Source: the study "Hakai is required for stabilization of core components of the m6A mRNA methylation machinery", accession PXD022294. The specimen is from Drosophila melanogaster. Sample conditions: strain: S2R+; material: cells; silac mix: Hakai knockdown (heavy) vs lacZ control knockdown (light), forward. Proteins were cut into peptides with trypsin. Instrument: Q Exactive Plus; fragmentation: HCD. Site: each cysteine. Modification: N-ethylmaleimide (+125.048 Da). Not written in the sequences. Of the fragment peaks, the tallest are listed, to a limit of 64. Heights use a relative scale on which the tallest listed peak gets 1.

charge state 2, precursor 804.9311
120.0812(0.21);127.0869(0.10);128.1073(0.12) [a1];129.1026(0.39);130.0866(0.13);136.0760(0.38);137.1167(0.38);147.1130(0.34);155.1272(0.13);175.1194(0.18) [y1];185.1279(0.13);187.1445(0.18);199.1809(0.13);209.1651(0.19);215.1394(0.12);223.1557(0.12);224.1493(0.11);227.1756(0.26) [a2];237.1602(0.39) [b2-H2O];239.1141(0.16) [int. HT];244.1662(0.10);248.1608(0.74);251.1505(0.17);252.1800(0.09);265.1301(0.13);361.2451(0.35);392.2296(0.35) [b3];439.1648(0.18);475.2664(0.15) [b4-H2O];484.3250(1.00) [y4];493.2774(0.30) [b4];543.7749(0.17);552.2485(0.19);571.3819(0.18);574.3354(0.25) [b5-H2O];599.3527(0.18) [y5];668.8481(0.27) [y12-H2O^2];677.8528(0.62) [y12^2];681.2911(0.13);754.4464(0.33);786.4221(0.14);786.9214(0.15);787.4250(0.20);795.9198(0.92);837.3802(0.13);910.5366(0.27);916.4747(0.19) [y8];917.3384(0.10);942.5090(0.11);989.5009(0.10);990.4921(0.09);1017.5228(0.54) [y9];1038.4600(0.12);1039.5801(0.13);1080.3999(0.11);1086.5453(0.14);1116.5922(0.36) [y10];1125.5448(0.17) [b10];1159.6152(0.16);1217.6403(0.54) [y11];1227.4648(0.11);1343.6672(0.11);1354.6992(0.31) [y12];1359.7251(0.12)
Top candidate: (+42.01)-IVHTVTTTDDPVIR
Chance of being right: 80%
Also possible: none found